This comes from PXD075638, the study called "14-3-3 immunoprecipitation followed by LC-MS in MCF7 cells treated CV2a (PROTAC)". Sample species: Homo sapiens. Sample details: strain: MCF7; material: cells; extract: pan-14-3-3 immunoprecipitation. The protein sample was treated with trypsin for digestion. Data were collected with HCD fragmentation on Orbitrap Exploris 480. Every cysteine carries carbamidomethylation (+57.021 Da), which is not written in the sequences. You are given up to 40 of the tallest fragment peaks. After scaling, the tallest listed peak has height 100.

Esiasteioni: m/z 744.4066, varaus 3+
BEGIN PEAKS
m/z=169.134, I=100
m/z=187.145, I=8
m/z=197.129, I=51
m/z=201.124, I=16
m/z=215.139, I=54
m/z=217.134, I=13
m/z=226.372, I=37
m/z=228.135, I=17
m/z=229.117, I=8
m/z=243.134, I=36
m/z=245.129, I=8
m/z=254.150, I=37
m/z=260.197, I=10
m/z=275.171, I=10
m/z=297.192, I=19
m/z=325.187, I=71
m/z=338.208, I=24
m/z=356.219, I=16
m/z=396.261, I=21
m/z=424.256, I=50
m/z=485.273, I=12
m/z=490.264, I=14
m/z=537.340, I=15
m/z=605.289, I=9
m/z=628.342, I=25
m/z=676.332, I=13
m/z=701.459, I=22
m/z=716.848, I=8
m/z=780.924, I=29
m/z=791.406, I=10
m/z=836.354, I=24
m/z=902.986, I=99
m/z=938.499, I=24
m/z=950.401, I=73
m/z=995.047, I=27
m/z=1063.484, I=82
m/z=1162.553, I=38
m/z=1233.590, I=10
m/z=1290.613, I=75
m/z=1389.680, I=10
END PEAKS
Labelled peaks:
y2 +LK: 260.197
y3++ +L: 187.145
y14++: 780.924
y16++ +PF: 902.986
y17++ +A: 938.499
y18++ +L: 995.047
b2 +EI: 243.134
b3 +L: 356.219
b3-H2O: 338.208
a2: 215.139
Match: EILAPFPVRDETFGNTALLK (prob. 90%)
Molecular formula: C103H163N25O30; Precursor error: -0.8 ppm; Share of listed intensity explained: 27%; Backbone bonds with an ion: 6 of 19; Measured neutral mass: 2230.198 Da